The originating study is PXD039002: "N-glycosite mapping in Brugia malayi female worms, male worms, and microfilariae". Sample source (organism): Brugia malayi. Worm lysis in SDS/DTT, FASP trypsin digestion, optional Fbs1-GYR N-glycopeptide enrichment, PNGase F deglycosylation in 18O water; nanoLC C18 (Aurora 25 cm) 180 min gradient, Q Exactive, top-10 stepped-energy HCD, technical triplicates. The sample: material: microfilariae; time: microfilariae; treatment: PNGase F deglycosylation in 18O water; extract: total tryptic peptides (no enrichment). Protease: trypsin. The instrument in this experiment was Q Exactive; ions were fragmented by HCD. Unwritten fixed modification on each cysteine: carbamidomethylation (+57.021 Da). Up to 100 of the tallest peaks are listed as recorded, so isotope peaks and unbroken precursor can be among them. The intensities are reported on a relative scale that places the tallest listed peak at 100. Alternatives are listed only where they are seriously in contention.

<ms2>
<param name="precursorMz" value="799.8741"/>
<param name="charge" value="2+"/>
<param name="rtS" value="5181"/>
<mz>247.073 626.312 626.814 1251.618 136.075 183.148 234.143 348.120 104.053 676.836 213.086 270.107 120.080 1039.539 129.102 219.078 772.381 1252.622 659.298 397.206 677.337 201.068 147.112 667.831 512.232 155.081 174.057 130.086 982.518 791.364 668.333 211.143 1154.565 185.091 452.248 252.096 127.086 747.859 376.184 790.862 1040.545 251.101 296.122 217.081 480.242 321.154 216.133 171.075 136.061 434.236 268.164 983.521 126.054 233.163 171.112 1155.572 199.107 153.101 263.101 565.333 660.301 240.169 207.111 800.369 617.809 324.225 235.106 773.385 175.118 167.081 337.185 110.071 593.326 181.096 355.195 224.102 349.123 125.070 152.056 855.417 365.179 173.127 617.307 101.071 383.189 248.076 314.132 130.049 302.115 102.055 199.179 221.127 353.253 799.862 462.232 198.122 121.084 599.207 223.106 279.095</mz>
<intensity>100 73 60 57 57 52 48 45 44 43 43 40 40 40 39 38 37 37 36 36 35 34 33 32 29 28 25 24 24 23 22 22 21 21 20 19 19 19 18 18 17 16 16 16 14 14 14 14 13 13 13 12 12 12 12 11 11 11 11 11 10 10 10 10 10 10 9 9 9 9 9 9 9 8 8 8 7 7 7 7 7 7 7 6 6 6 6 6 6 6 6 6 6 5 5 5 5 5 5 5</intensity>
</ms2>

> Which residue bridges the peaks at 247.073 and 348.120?
The spacing of 101.047 matches threonine (T), whose residue mass is 101.048.

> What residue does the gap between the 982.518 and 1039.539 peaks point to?
A gap of 57.021 fits glycine (G), residue mass 57.021.

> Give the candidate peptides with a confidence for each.
  MDTPDGPILFDYSK | confident, 99%

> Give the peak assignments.
Imm-M (104.053) | Imm-F (120.080) | Imm-F iso1 (121.084) | internal GP-CO (127.086) | y1-H2O+ (129.102) | y1-NH3+ (130.086) | Imm-Y (136.075) | y1+ (147.112) | internal GP (155.081) | internal TP-CO (171.112) | internal TP-H2O (181.096) | internal PI-CO (183.148) | internal PD-CO (185.091) | internal TP (199.107) | internal PI (211.143) | internal PD (213.086) | y2-H2O+ (216.133) | internal DT (217.081) | a2+ (219.078) | internal YS-CO (223.106) | y2+ (234.143) | internal FD-CO (235.106) | b2+ (247.073) | b2+ iso1 (248.076) | internal YS (251.101) | internal FD (263.101) | internal GPI (268.164) | internal PDG (270.107) | internal DY (279.095) | internal DTP-H2O (296.122) | internal DTP (314.132) | internal PIL (324.225) | b3+ (348.120) | b3+ iso1 (349.123) | internal LFD (376.184) | internal DGPI (383.189) | y3+ (397.206) | internal PDGPI (480.242) | y4+ (512.232) | internal PDGPIL (593.326) | b6-H2O+ (599.207) | y11-H2O++ (617.307) | y11-H2O++ iso1 (617.809) | y11++ (626.312) | y11++ iso1 (626.814) | y5+ (659.298) | y5+ iso1 (660.301) | y12-H2O++ (667.831) | y12-H2O++ iso1 (668.333) | y12++ (676.836) | y12++ iso1 (677.337) | y6+ (772.381) | y6+ iso1 (773.385) | precursor-H2O++ (790.862) | precursor-H2O++ iso1 (791.364) | y8+ (982.518) | y8+ iso1 (983.521) | y9+ (1039.539) | y9+ iso1 (1040.545) | y10+ (1154.565) | y10+ iso1 (1155.572) | y11+ (1251.618) | y11+ iso1 (1252.622)